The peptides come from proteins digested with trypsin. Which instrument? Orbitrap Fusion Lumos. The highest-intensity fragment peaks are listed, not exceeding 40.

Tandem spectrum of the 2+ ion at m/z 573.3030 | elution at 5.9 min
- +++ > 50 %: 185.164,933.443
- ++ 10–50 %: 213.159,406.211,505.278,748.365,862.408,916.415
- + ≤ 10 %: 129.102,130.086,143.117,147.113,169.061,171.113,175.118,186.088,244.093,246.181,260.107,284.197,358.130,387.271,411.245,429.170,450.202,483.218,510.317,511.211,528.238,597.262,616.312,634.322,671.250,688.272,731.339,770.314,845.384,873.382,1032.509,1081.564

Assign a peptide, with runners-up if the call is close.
{"LVANNEVC[+57.0215]VK": 0.99}

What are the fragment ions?
129.102 (y1-H2O) | 130.086 (y1-NH3) | 143.117 (int VA-CO) | 147.113 (y1) | 171.113 (int VA) | 185.164 (a2) | 186.088 (int AN) | 213.159 (b2) | 244.093 (int NE) | 246.181 (y2) | 260.107 (int VC[+57.0215]) | 284.197 (b3) | 406.211 (y3) | 429.170 (int ANNE) | 505.278 (y4) | 616.312 (y5-H2O) | 634.322 (y5) | 731.339 (y6-NH3) | 748.365 (y6) | 845.384 (y7-NH3) | 862.408 (y7) | 916.415 (y8-NH3) | 933.443 (y8) | 1032.509 (y9)

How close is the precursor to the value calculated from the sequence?
A theoretical m/z of 573.3028 puts the error at +0.4 ppm.

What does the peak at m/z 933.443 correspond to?
Peak m/z 933.443 -> y8: the last 8 residues (ANNEVCVK), charge 1+.

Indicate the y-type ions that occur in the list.
y1, y2, y3, y4, y5, y6, y7, y8 and y9.